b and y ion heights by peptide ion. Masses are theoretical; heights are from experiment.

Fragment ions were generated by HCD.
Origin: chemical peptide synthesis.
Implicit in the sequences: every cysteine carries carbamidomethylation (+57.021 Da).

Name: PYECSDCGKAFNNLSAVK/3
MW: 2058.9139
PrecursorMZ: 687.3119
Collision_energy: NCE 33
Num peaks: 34
147.11 86 y1
246.18 51 y2
261.12 100 b2
317.22 33 y3
390.17 50 b3
404.25 61 y4
517.33 16 y5
546.31 3 y10²⁺
550.20 23 b4
574.82 6 y11²⁺
584.72 10 b10²⁺
631.38 20 y6
654.84 41 y12²⁺
658.26 5 b11²⁺
712.35 14 y13²⁺
715.28 9 b12²⁺
745.42 42 y7
752.26 30 b6
755.87 26 y14²⁺
772.30 19 b13²⁺
835.88 68 y15²⁺
892.49 52 y8
900.41 94 y16²⁺
912.29 5 b7
963.53 98 y9
969.31 12 b8
981.94 79 y17²⁺
1091.62 13 y10
1097.40 7 b9
1148.64 20 y11
1168.44 4 b10
1308.67 16 y12
1423.70 6 y13
1510.73 8 y14

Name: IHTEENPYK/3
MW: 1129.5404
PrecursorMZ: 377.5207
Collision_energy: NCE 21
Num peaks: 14
147.11 9 y1
204.12 57 y3²⁺
241.12 2 b4²⁺
251.15 18 b2
305.65 5 b5²⁺
310.18 18 y2
352.20 7 b3
362.67 3 b6²⁺
407.23 100 y3
481.24 18 b4
521.27 9 y4
610.28 29 b5
650.31 1 y5
724.33 8 b6

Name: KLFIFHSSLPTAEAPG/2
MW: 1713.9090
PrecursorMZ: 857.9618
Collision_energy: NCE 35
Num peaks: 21
173.09 100 y2
242.19 3 b2
244.13 12 y3
373.17 2 y4
389.25 2 b3
480.77 3 b8²⁺
502.34 3 b4
537.31 4 b9²⁺
585.84 2 b10²⁺
636.36 3 b11²⁺
642.31 1 y7
649.41 4 b5
671.88 3 b12²⁺
736.40 3 b13²⁺
786.47 8 b6
873.50 4 b7
960.53 6 b8
1073.61 17 b9
1342.75 1 b12
1471.79 1 b13
1542.83 1 b14

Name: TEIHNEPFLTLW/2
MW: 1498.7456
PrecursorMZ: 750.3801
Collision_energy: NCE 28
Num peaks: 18
205.10 100 y1
231.10 9 b2
318.18 84 y2
411.19 12 b7²⁺
419.23 12 y3
481.24 12 b4
484.73 18 b8²⁺
541.27 29 b9²⁺
591.79 63 b10²⁺
595.28 15 b5
648.34 9 b11²⁺
724.33 78 b6
776.43 7 y6
821.38 13 b7
968.45 57 b8
1081.53 62 b9
1182.58 62 b10
1295.66 31 b11

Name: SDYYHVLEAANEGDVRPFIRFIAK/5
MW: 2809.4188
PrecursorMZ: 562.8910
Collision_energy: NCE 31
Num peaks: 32
147.11 36 y1
203.07 59 b2
218.15 5 y2
333.63 4 b5²⁺
383.16 4 b6²⁺
416.26 41 y10³⁺
473.61 12 y12³⁺
496.31 6 y8²⁺
504.23 4 b8²⁺
516.63 7 y13³⁺
554.64 20 y14³⁺
574.36 4 y9²⁺
578.32 19 y15³⁺
602.00 10 y16³⁺
623.89 100 y10²⁺
666.25 17 b5
681.41 10 y11²⁺
682.71 7 y18³⁺
709.92 93 y12²⁺
715.73 4 y19³⁺
761.42 10 y20³⁺
765.32 14 b6
774.44 55 y13²⁺
831.46 82 y14²⁺
866.98 39 y15²⁺
878.40 10 b7
902.50 34 y16²⁺
967.02 20 y17²⁺
991.61 5 y8
1007.45 7 b8
1023.56 11 y18²⁺
1078.48 4 b9